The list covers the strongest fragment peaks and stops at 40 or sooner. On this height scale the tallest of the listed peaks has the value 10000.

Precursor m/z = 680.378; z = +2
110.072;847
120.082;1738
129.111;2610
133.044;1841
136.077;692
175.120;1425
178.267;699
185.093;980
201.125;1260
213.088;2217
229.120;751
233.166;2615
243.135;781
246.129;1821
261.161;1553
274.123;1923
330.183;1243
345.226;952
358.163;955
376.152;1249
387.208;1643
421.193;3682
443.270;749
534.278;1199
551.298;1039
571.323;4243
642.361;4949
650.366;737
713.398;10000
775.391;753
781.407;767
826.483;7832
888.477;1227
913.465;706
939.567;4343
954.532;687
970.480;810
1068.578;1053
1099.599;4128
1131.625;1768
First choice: FLC(+57.02)LLAAPEGIR - 0.99
Bonds covered: 8 of 11
Protein: Uracil phosphoribosyltransferase (upp, B3PXN0)
Order taken from the database: F1-L2, P8-E9, G10-I11
Peak identities:
110.072;847 "?"
120.082;1738 "imm. F"
129.111;2610 "?"
133.044;1841 "imm. C(cam)"
136.077;692 "?"
175.120;1425 "y1"
178.267;699 "?"
185.093;980 "?"
201.125;1260 "?"
213.088;2217 "?"
229.120;751 "?"
233.166;2615 "a2"
243.135;781 "?"
246.129;1821 "int. LC(+57.02)-CO"
261.161;1553 "b2"
274.123;1923 "int. LC(+57.02)"
330.183;1243 "?"
345.226;952 "y3"
358.163;955 "?"
376.152;1249 "?"
387.208;1643 "int. LC(+57.02)L"
421.193;3682 "b3"
443.270;749 "?"
534.278;1199 "b4"
551.298;1039 "?"
571.323;4243 "y5"
642.361;4949 "y6"
650.366;737 "?"
713.398;10000 "y7"
775.391;753 "?"
781.407;767 "?"
826.483;7832 "y8"
888.477;1227 "?"
913.465;706 "?"
939.567;4343 "y9"
954.532;687 "?"
970.480;810 "?"
1068.578;1053 "?"
1099.599;4128 "y10"
1131.625;1768 "?"

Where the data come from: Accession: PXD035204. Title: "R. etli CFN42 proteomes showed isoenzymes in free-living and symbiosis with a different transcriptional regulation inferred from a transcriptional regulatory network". Biological source: Rhizobium etli CFN 42. Sample conditions: strain: CFN42; material: bacteroids from root nodules; setting: symbiosis with Phaseolus vulgaris; time: 18 days post-inoculation. The proteins had been digested by trypsin. Tandem mass spectra were obtained on LTQ by means of HCD fragmentation.